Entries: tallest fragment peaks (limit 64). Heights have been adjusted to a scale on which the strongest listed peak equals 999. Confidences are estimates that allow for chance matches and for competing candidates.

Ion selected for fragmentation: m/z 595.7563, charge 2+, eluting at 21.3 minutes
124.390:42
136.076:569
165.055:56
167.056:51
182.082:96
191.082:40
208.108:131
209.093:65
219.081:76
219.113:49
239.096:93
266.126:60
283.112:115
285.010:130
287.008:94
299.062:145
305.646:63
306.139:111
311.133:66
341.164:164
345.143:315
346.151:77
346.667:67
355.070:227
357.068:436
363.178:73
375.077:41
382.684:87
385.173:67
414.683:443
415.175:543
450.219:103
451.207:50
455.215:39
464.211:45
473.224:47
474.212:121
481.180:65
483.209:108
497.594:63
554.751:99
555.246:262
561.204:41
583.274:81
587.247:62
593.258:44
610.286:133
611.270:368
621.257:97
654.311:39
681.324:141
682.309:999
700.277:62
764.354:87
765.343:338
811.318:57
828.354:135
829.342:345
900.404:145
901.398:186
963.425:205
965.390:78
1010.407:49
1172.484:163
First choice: QPHQHAM[+15.9949]YY
Confidence: 0.99
Lower-ranked matches: -
Theoretical neutral mass: 1189.4975 Da | Mass error: +0.5 ppm | Intensity explained: 60% | Bonds covered: 5 of 8 | Protein's organism: Homo sapiens | Measured neutral mass: 1189.498 Da | Order taken from the database: Q1-P2, H5-M7
Interpreted peaks: 136.08 -> imm(Y) | 182.08 -> y1 | 208.11 -> b2-H2O | 209.09 -> b2-NH3 | 219.08 -> internal-AM[+15.9949] | 266.13 -> internal-HQ | 305.65 -> b5-H2O++ | 306.14 -> b5-NH3++ | 341.16 -> b6-H2O++ | 345.14 -> y2 | 346.15 -> b3-NH3 | 363.18 -> b3 | 414.68 -> b7-H2O++ | 415.18 -> b7-NH3++ | 473.22 -> b4-H2O | 474.21 -> b4-NH3 | 483.21 -> y7++ | 587.25 -> parent-NH3++ | 610.29 -> b5-H2O | 611.27 -> b5-NH3 | 681.32 -> b6-H2O | 682.31 -> b6-NH3 | 700.28 -> y5 | 811.32 -> y6-NH3 | 828.35 -> b7-H2O | 829.34 -> b7-NH3 | 901.40 -> y7-CH4SO | 965.39 -> y7

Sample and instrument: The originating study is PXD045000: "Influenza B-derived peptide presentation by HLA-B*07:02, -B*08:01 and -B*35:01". Source organism: Homo sapiens. Conditions of this sample: strain: C1R.B*35:01; material: B-lymphoblastoid cells; genotype: transfected with HLA-B*35:01; treatment: uninfected; extract: HLA class I peptides immunopurified with W6/32 antibody; fraction: pool 2. No digest: the peptides were measured without adding a protease. The data come from Q Exactive.